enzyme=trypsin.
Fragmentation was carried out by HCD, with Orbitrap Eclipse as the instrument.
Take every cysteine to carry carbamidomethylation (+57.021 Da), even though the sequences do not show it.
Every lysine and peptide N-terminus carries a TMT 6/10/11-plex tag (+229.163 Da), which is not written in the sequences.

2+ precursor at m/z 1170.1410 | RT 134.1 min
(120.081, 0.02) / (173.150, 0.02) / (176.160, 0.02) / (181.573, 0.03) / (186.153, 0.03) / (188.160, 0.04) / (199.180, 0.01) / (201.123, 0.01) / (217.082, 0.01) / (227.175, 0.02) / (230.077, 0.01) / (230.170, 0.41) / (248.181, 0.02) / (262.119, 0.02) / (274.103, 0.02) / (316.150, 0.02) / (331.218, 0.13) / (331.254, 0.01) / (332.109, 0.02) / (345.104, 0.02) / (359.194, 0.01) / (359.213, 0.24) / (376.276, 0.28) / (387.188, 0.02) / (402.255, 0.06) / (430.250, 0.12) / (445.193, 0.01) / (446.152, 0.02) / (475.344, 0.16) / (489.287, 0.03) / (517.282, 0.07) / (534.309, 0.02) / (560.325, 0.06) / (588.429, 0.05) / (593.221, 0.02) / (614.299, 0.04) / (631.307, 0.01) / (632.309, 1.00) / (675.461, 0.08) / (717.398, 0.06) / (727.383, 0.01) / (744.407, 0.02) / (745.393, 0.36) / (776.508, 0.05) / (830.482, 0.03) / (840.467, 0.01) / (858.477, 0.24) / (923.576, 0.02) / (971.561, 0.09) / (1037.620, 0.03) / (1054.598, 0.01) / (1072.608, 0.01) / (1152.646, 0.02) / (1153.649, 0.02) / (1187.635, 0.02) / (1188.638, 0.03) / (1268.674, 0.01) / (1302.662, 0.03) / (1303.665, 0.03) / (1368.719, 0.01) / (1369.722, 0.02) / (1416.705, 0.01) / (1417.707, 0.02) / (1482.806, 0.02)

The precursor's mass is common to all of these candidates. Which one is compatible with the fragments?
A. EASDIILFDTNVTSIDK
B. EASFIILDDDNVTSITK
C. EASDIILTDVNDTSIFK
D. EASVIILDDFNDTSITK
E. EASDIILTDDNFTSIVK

Candidate E, EASDIILTDDNFTSIVK.

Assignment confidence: secure, 99%
Ions assigned: 120.081 F immonium, 199.180 int II-CO, 201.123 int SI, 217.082 int TD, 227.175 int II, 230.077 int DN, 230.170 whole tag, 262.119 int NF, 274.103 int ASD, 316.150 int SDI, 331.218 a1, 332.109 int TDD, 345.104 int DDN, 359.213 b1, 376.276 y1, 387.188 int ASDI, 402.255 a2, 430.250 b2, 445.193 int LTDD, 446.152 int TDDN, 475.344 y2, 489.287 a3, 517.282 b3, 588.429 y3, 614.299 b4-H2O, 632.309 b4, 675.461 y4, 717.398 a5, 727.383 b5-H2O, 745.393 b5, 776.508 y5, 830.482 a6, 840.467 b6-H2O, 858.477 b6, 923.576 y6, 971.561 b7, 1037.620 y7, 1054.598 b8-H2O, 1072.608 b8, 1152.646 y8, 1153.649 y8 M+1, 1187.635 b9, 1188.638 b9 M+1, 1302.662 b10, 1303.665 b10 M+1, 1368.719 y10, 1369.722 y10 M+1, 1416.705 b11, 1417.707 b11 M+1